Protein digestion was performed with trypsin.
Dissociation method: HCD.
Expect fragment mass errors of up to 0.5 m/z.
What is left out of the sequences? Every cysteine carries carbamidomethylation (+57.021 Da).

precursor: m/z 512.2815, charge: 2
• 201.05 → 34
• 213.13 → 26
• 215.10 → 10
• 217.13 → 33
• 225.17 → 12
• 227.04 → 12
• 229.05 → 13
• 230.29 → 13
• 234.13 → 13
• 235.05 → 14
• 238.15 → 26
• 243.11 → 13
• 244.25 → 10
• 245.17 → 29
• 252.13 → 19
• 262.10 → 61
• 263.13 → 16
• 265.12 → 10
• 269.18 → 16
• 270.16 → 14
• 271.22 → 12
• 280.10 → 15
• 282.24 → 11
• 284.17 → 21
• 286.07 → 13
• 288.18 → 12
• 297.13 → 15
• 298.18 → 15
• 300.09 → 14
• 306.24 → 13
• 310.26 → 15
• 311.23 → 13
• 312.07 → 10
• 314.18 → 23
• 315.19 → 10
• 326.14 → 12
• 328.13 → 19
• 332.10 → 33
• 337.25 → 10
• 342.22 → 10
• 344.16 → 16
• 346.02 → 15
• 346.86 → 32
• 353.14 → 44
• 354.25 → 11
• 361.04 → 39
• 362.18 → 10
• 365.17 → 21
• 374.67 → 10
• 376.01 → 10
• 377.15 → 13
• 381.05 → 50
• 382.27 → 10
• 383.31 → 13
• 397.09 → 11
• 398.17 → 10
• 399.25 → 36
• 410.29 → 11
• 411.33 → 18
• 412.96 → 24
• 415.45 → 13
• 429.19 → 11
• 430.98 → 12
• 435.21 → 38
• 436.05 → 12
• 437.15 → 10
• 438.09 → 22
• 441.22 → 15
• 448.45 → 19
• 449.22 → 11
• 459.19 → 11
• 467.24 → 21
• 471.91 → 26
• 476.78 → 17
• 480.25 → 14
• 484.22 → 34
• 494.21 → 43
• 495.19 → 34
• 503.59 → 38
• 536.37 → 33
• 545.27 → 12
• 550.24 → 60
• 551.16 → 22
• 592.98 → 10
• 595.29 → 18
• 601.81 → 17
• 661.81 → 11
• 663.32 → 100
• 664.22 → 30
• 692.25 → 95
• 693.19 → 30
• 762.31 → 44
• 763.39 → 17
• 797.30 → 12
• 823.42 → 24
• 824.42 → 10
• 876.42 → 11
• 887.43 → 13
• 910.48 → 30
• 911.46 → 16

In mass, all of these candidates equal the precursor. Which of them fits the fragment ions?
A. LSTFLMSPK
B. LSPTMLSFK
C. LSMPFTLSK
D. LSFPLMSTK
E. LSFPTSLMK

Choice C, LSMPFTLSK. Count of matched b and y ions: 8 for A, 7 for B, 11 for C, 3 for D and 3 for E.

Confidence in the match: secure
Interpreted peaks:
692.25 → y6
503.59 → precursor-H2O²⁺
201.05 → b2
332.10 → b3
346.86 → y6²⁺
693.19 → y6 M+1
910.48 → y8
823.42 → y7
314.18 → b3-H2O
595.29 → y5
911.46 → y8 M+1
234.13 → y2
429.19 → b4
824.42 → y7 M+1